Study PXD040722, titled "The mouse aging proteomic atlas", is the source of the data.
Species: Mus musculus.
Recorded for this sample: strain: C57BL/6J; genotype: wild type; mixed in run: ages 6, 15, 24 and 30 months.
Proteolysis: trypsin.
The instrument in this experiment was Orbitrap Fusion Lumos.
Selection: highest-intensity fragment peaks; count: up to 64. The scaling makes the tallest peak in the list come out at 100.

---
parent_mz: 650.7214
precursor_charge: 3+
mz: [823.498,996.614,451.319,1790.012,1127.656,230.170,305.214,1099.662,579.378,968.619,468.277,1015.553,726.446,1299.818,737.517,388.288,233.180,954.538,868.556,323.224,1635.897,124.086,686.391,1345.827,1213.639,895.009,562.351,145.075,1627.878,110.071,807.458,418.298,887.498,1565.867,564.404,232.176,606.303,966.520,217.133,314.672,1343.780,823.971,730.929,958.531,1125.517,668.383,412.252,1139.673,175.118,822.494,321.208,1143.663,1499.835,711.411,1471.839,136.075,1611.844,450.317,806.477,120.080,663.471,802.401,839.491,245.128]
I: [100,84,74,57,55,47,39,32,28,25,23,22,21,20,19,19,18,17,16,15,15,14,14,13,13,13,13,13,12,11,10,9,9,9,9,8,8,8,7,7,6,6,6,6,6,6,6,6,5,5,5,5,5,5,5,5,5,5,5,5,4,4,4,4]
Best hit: [TMTpro]-K[TMTpro]MQMPFQK[TMTpro]
Reliability: very high
Theoretical neutral mass: 1949.1412 Da
Backbone bonds with an ion: 7 of 7
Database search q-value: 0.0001
Measured neutral mass: 1949.142 Da
Order taken from the database: none
Ions assigned:
| m/z | ion |
|---|---|
| 451.319 | y1 |
| 579.378 | y2 |
| 726.446 | y3 |
| 823.498 | y4 |
| 412.252 | y4(2+) |
| 954.538 | y5 |
| 1213.639 | y7 |
| 737.517 | b1 |
| 868.556 | b2 |
| 996.614 | b3 |
| 1127.656 | b4 |
| 686.391 | b6(2+) |
| 1499.835 | b7 |
| 562.351 | y2-NH3 |
| 806.477 | y4-NH3 |
| 968.619 | a3 |
| 1099.662 | a4 |
| 1471.839 | a7 |
| 217.133 | int. PF-CO |
| 245.128 | int. PF |
| 120.080 | immonium F |
| 305.214 | tag ion |